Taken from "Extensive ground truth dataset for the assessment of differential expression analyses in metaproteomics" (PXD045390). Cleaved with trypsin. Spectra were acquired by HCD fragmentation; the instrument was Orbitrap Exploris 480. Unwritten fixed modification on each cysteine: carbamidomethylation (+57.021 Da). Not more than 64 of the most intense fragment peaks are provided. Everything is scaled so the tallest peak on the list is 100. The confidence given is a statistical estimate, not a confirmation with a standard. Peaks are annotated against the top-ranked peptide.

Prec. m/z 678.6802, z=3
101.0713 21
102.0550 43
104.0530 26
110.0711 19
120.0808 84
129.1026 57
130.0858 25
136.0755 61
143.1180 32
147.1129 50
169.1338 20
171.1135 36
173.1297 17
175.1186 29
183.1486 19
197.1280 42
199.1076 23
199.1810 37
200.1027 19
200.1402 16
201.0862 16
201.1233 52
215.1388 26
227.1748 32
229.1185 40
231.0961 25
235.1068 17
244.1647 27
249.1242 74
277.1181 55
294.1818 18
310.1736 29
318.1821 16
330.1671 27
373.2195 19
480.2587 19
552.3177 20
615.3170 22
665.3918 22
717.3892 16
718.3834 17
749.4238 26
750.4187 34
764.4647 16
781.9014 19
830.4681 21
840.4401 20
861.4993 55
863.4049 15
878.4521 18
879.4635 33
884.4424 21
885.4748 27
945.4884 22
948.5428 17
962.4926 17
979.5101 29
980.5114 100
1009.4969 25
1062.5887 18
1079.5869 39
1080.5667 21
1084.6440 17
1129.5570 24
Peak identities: 102.0550 = imm E, 129.1026 = y1-H2O, 130.0858 = y1-NH3, 136.0755 = imm Y, 147.1129 = y1, 201.1233 = a2, 229.1185 = b2, 310.1736 = y2, 330.1671 = b3, 665.3918 = y5, 764.4647 = y6, 861.4993 = y7, 948.5428 = y8, 1062.5887 = y9
Candidate peptides:
1) IDTLGLDEDNSPVIIEYK: 0.99
Modified residues: none
Backbone bonds with an ion: 9 of 17
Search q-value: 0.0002
Protein: DUF5655 domain-containing protein (RL1102, Q1MKA7)
Position in protein: 59-76
Precursor neutral mass: 2033.019 Da
Stretches of unproven order: I1-D2, L4-D9, I14-E16